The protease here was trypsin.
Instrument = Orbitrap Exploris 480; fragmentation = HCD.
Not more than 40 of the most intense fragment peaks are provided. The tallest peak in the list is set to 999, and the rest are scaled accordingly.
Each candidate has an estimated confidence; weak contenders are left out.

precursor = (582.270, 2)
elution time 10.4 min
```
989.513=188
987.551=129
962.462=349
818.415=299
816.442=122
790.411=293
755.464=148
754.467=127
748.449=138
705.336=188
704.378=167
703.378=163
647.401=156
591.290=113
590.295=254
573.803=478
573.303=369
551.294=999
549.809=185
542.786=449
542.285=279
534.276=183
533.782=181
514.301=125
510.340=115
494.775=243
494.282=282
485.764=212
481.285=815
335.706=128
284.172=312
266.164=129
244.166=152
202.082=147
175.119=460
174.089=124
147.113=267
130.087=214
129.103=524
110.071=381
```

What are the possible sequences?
{"NSGDSLNEATR": "99%"}

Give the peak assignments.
{"y1": 175.119, "y9": 962.462, "y7": 790.411, "y5": 590.295, "y6": 703.378, "b2": 202.082, "a2": 174.089}

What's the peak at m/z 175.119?
The signal at m/z 175.119 is annotated y1: the last residue (R), charge 1+.

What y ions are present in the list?
y1, y5, y6, y7 and y9.

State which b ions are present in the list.
b2.